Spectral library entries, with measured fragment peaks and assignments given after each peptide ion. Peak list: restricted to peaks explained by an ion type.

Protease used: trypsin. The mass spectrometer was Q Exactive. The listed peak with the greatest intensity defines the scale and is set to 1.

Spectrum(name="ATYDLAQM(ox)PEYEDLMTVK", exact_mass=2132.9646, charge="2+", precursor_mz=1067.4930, x=[129.103,136.076,145.098,147.113,173.092,201.124,227.103,229.119,237.124,246.182,265.119,279.098,300.156,318.146,347.230,380.146,390.169,392.184,433.172,451.184,478.270,546.258,564.268,591.356,634.236,706.383,747.322,835.428,998.489,1224.587], rel=[0.13,0.88,0.23,0.27,0.51,0.18,0.34,0.27,0.15,0.15,0.13,0.42,0.17,0.21,0.28,0.45,0.20,0.16,0.15,0.51,0.28,0.22,0.14,0.32,0.42,0.19,0.29,0.14,0.14,1.00], assignment=["y1-18","Imm-Y","a2","y1","b2","internal-TV","internal-PE","internal-DL","internal-TY-28","y2","internal-TY","internal-YD","internal-DLA","b3-18","y3","internal-TYD","internal-PEY","internal-YDL","b4-18","b4","y4","b5-18","b5","y5","internal-PEYED","y6","internal-PEYEDL","y7","y8","y10"])
Est. probability: 99%

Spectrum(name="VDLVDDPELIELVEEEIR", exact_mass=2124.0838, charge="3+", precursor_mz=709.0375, x=[102.056,175.119,199.109,199.181,201.124,215.103,215.139,227.102,227.175,229.118,243.135,288.203,328.187,340.189,342.129,417.247,443.215,546.288,657.314,675.333,774.402,887.478,996.491,1016.534,1129.613], rel=[0.26,0.51,0.09,0.08,0.27,0.33,0.19,0.37,0.09,0.13,0.28,0.43,0.51,0.45,0.12,0.12,0.10,0.43,0.20,0.96,1.00,0.68,0.11,0.68,0.22], assignment=["Imm-E","y1","internal-PE-28","internal-LI-28","internal-DL-28","b2","internal-EL-28","internal-PE","internal-LI","internal-DL","internal-EL","y2","b3","internal-PEL","internal-DPE","y3","internal-DLVD","y4","b6","y5","y6","y7","b9","y8","y9"])
Est. probability: 99%

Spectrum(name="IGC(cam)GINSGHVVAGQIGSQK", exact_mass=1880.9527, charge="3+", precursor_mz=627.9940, x=[101.070,110.072,129.103,130.087,133.043,143.118,147.113,171.113,218.060,257.162,258.145,275.082,275.172,331.144,362.205,396.163,419.226,532.312,717.391,770.417,788.426,887.498,986.564,1551.825], rel=[0.38,0.95,0.49,0.25,1.00,0.41,0.35,0.55,0.50,0.28,0.36,0.42,0.22,0.25,0.31,0.25,0.77,0.49,0.56,0.45,0.82,0.97,0.47,0.26], assignment=["Imm-Q","Imm-H","y1-18","y1-17","Imm-C(cam)","a2","y1","b2","internal-GC(cam)","y2-18","y2-17","internal-GC(cam)G","y2","b3","y3","internal-NSGH","y4","y5","y7","y8-18","y8","y9","y10","y16"])
Est. probability: 99%

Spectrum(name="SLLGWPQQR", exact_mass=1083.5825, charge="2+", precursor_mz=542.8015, x=[143.118,159.092,171.113,173.129,175.119,183.113,201.124,226.118,303.178,354.177,511.264,528.290,714.371,771.391,884.480], rel=[0.07,0.40,0.04,1.00,0.16,0.09,0.38,0.12,0.04,0.06,0.20,0.92,0.10,0.67,0.28], assignment=["internal-LG-28","Imm-W","internal-LG","a2","y1","b2-18","b2","internal-PQ","y2","internal-PQQ","y4-17","y4","y5","y6","y7"])
Est. probability: 99%

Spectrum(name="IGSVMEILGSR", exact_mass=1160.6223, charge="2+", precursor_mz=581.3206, x=[171.113,240.134,432.257,545.339,674.385,805.423,1048.551], rel=[0.78,0.39,0.33,0.30,0.77,1.00,0.66], assignment=["b2","b3-18","y4","y5","y6","y7","y10"])
Est. probability: 99%